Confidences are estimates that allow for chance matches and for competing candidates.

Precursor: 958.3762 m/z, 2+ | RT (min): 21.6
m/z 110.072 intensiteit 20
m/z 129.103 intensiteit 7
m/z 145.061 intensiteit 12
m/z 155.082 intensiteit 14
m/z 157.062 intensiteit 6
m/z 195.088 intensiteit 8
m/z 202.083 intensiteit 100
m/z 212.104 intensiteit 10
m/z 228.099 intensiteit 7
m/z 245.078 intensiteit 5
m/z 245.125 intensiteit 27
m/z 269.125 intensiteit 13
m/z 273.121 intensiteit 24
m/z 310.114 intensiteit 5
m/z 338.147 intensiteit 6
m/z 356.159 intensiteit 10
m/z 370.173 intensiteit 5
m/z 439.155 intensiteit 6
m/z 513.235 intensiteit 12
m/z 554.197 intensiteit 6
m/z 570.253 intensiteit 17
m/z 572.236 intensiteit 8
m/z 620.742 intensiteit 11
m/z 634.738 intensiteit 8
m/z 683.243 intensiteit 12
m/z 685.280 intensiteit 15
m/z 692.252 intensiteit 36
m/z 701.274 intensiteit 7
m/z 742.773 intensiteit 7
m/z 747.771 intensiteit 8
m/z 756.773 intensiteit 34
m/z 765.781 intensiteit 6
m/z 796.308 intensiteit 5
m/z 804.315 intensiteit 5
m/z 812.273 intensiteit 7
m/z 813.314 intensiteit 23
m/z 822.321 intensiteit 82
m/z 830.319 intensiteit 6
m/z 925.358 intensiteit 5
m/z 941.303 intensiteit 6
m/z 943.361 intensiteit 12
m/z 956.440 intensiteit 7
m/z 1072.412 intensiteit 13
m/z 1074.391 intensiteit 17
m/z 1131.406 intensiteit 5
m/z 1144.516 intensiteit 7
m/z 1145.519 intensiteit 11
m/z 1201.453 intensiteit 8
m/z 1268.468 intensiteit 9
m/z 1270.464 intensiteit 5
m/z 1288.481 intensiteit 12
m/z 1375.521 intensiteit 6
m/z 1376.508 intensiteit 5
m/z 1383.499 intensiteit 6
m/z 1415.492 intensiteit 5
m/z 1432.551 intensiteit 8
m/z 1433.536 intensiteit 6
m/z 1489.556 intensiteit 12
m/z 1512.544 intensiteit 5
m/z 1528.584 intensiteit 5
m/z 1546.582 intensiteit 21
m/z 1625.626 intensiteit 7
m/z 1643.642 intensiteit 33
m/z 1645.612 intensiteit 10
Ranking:
#1 SGGAPGGGSSEEEEDGHDEL [firm, 99%]
Modifications: none; Monoisotopic mass: 1914.7351 Da; Precursor mass error: +1.4 ppm; Intensity explained: 66%; Backbone bonds with an ion: 14 of 19
Marked peaks: 110.072 immonium H, 145.061 b2, 155.082 internal-PG, 195.088 internal-GH, 202.083 b3, 212.104 internal-PGG, 245.078 internal-ED, 245.125 a4, 269.125 internal-PGGG, 273.121 b4, 310.114 internal-DGH, 356.159 internal-PGGGS, 370.173 b5, 439.155 internal-EDGH, 513.235 y4, 570.253 y5, 685.280 y6, 796.308 y7-H2O, 813.314 y16-H2O++, 822.321 y16++, 925.358 y8-H2O, 943.361 y8, 1072.412 y9, 1201.453 y10, 1270.464 y11-H2O, 1288.481 y11, 1375.521 y12, 1432.551 y13, 1489.556 y14, 1528.584 y15-H2O, 1546.582 y15, 1625.626 y16-H2O, 1643.642 y16

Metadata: The peptides come from proteins digested with trypsin. The experiment used HCD for fragmentation.